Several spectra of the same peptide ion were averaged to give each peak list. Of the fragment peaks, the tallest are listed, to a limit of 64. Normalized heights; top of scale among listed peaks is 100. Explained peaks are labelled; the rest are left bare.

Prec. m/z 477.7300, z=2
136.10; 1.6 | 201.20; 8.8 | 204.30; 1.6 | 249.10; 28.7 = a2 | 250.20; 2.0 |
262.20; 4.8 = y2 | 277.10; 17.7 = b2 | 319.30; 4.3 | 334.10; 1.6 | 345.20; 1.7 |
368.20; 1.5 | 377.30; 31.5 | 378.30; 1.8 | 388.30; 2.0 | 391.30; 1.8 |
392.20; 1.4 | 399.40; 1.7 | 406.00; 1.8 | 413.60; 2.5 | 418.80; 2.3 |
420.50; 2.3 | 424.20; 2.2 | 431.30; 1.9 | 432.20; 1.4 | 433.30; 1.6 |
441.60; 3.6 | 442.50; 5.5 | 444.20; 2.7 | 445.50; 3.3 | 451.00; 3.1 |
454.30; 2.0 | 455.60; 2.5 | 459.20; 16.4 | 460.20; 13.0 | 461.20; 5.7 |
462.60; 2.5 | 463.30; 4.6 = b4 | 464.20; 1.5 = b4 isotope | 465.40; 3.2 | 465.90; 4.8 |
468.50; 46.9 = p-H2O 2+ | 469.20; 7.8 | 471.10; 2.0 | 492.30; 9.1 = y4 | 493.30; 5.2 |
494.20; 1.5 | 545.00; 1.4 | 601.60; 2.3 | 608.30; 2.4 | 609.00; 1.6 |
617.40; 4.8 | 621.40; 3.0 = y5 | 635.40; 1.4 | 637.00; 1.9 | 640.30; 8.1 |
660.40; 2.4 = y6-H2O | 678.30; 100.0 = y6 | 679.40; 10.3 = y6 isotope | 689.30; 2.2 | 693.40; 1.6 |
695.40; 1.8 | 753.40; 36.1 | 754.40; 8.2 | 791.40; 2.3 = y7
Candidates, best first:
* YLGETESR [99%]
Elemental formula: C40H63N11O16; Calculated mass: 953.4454 Da; Explained intensity: 49%; Backbone bonds with an ion: 5 of 7; Protein match: ATPase family gene 2 protein (afg2, O60058); Order not shown by the fragments: T5-E6, S7-R8

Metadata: Sampled organism(s): Schizosaccharomyces pombe. Fragmentation was done with CID. Fragments were measured at unit resolution, so match them within 0.5 m/z.